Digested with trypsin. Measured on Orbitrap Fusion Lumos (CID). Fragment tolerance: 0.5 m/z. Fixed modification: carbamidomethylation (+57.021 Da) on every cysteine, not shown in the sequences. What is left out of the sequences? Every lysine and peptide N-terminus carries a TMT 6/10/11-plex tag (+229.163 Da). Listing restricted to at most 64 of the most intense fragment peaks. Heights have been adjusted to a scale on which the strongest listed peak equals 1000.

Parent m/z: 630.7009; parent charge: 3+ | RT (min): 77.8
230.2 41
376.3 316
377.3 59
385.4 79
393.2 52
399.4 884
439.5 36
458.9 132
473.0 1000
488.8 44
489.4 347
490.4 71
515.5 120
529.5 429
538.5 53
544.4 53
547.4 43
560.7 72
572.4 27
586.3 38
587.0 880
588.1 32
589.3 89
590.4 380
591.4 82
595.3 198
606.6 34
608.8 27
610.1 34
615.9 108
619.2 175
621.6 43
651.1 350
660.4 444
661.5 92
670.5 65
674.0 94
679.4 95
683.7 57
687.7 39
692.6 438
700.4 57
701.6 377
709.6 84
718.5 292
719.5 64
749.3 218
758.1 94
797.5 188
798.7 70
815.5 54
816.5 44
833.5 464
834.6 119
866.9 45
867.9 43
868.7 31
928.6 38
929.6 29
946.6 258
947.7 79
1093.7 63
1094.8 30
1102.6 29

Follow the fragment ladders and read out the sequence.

With a charge of 3+, the precursor at m/z 630.7009 amounts to 1889.081 Da as a neutral molecule.

y ions, from the C-terminus, starting at water plus a proton (19.018):
y1 376.3: +357.3 = K(+229.16)
y2 489.4: +113.1 = L/I
y3 590.4: +101.0 = T
y4 718.5: +128.1 = Q
y5 833.5: +115.0 = D
y6 946.6: +113.1 = L/I
y7 1093.7: +147.1 = F
MH+ minus the last y ion: 796.4 = an unread stretch

Start at 1.007 (a proton) and follow the b series from the N-terminus:
b1 393.2: +392.2 = Y with the terminal +229.16
b3 589.3: +196.1 = maybe P + V; order not shown
b4 660.4: +71.1 = A
b5 797.5: +137.1 = H

Partial sequence: Y<196.1>AHFLDQTLK. Any L could be I.

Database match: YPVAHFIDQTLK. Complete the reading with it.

196.1 Da is PV, whose residues add up to 196.121.
Total: 1889.082 Da calculated, 1889.081 Da from the precursor.

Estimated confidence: firm, 99%
Peak identities: y1 at 376.3 | y1+i at 377.3 | b1 at 393.2 | b5^2 at 399.4 | b6^2 at 473.0 | y2 at 489.4 | b7^2 at 529.5 | y7^2 at 547.4 | y3-H2O at 572.4 | b8^2 at 587.0 | b3 at 589.3 | y3 at 590.4 | y3+i at 591.4 | y8^2 at 615.9 | b9^2 at 651.1 | b4 at 660.4 | b4+i at 661.5 | b10^2 at 701.6 | y4 at 718.5 | y4+i at 719.5 | b11^2 at 758.1 | b5 at 797.5 | y5-H2O at 815.5 | y5 at 833.5 | y5+i at 834.6 | y6-H2O at 928.6 | y6 at 946.6 | y6+i at 947.7 | y7 at 1093.7 | y7+i at 1094.8